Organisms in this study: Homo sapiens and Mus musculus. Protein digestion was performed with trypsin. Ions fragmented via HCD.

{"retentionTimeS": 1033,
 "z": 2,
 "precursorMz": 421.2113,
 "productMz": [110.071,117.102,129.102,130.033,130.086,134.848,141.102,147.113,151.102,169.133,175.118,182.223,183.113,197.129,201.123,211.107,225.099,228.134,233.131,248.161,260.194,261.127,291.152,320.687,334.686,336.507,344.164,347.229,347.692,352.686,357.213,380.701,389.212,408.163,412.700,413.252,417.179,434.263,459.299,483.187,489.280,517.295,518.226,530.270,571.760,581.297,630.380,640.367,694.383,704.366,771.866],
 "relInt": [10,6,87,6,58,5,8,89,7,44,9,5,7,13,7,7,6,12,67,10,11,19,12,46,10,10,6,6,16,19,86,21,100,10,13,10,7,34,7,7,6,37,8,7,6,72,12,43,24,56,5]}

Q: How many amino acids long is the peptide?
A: 7 residues in total.

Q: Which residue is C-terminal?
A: K, lysine.

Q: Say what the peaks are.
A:
- y1-H2O, 129.10
- y1-NH3, 130.09
- y1, 147.11
- b2-CH4SO, 197.13
- a2, 233.13
- y2, 260.19
- b2, 261.13
- y5^2+, 291.15
- b3-CH4SO, 344.16
- y3, 347.23
- y6^2+, 347.69
- p-CH4SO^2+, 389.21
- b3, 408.16
- p-NH3^2+, 412.70
- y4, 434.26
- b5-CH4SO, 518.23
- y5, 581.30
- y6-CH4SO, 630.38
- y6, 694.38

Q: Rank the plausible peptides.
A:
- M[+15.9949]LM[+15.9949]SSIK (99%)

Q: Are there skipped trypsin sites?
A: No missed sites.

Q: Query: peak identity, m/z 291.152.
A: That peak, m/z 291.152, is y5^2+: the last 5 residues (MSSIK), charge 2+.